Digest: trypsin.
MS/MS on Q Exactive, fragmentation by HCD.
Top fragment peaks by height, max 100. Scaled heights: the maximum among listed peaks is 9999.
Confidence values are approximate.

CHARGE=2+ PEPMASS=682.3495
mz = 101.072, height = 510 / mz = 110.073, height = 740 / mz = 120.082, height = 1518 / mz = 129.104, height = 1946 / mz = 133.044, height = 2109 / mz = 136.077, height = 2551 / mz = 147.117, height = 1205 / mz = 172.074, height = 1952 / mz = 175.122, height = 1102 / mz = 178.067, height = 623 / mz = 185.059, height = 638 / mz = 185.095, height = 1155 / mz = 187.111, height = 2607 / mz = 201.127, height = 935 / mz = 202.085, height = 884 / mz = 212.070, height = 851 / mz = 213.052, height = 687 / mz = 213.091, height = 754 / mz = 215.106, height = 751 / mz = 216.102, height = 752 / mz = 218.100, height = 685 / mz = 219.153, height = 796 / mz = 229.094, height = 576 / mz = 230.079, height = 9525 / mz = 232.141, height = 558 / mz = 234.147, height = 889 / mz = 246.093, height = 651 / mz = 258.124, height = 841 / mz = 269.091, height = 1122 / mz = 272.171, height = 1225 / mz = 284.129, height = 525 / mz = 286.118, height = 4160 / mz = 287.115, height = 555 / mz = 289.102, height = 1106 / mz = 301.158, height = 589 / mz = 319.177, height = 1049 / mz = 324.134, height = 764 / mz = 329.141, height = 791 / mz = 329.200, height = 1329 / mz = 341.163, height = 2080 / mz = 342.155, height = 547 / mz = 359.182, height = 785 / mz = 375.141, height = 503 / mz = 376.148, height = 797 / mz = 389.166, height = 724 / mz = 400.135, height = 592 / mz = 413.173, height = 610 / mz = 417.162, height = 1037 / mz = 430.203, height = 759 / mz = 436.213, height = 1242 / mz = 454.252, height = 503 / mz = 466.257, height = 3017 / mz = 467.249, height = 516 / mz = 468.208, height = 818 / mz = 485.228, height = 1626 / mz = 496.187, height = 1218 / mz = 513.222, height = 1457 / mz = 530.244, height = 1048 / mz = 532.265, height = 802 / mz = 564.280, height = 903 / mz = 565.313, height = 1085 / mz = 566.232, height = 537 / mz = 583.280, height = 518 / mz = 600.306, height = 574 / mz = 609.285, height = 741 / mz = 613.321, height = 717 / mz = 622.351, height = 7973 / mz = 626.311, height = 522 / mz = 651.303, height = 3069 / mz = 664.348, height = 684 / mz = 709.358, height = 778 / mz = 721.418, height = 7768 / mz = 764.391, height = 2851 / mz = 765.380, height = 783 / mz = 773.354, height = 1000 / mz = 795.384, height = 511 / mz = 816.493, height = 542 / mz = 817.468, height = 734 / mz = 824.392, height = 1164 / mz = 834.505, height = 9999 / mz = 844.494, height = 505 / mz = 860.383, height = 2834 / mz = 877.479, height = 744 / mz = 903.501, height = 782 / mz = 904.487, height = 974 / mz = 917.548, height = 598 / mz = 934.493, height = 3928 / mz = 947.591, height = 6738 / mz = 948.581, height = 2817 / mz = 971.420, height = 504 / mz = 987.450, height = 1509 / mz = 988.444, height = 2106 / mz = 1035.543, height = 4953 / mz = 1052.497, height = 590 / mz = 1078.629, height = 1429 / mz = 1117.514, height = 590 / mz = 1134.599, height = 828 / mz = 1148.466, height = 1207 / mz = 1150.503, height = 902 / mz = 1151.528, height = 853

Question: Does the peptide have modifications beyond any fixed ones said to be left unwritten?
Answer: None to report.

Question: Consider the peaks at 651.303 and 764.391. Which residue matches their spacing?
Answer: The interval measures 113.088 and matches leucine or isoleucine (L/I), residue mass 113.084.

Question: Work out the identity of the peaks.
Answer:
y1 +K: 147.117
y2 +S: 234.147
y4 +SD: 436.213
y6 +SQ: 651.303
y7 +L: 764.391
y8 +L: 877.479
y9 +G: 934.493
y10 +T: 1035.543
y11 +V: 1134.599
b2 +DN: 230.079
b4 +VT: 430.203
b6 +GL: 600.306
y1-H2O: 129.104
b2-H2O: 212.070
b2-NH3: 213.052
b4-NH3: 413.173
b6-NH3: 583.280
a2: 202.085
a3: 301.158
immonium Q: 101.072

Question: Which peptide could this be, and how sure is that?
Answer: {"DNVTGLLSQSDSK": "99%"}

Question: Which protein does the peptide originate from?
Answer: Myosin-9 (MYH9, P35579), residues 1283 to 1295.

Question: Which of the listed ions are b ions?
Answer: b2, b4 and b6.

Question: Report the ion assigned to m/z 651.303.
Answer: m/z 651.303 is labelled y6, which refers to the last 6 residues (SQSDSK), charge 1+.